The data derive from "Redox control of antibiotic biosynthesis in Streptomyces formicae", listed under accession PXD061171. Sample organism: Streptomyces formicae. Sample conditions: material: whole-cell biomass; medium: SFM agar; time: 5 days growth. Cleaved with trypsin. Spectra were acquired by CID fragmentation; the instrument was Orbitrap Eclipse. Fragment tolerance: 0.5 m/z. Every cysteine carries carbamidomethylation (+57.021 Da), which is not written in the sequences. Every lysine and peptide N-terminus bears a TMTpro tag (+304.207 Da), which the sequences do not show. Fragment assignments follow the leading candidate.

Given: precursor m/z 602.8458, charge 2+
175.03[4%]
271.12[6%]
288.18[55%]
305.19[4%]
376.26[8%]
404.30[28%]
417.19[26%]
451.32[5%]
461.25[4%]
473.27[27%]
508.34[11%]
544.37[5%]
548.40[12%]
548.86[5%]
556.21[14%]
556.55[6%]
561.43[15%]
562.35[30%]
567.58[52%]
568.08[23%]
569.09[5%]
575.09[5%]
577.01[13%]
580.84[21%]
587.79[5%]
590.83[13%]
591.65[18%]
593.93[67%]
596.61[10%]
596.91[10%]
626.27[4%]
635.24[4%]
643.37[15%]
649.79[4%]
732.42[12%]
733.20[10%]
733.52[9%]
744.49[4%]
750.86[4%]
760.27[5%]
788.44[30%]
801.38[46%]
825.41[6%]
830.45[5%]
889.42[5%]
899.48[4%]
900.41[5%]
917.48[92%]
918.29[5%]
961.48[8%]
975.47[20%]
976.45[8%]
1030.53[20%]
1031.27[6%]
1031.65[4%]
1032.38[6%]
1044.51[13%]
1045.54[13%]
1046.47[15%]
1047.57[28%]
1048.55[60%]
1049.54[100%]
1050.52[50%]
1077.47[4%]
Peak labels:
175.03	y1 +R
288.18	y2 +L
417.19	y3 +E
643.37	y5 +PE
744.49	y6 +T
801.38	y7 +G
404.30	b1 +V
461.25	b2 +G
562.35	b3 +T
788.44	b5 +PE
917.48	b6 +E
1030.53	b7 +L
271.12	y2-NH3
626.27	y5-NH3
544.37	b3-H2O
899.48	b6-H2O
900.41	b6-NH3
376.26	a1
593.93	p-H2O^2+
918.29	b6 13C
Best candidate: VGTPEELR
ID confidence: almost certain
PTMs: only the fixed ones | Formula: C46[13C]7H90N12[15N]2O17 | Mass error: -1.1 ppm | Share of listed intensity explained: 41% | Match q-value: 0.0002 | From protein: 2-oxoadipate dioxygenase/decarboxylase (KY5_7873c, A0A291QME2) | Observed mass: 1203.677 Da | Residues the ladder does not order: P4-E5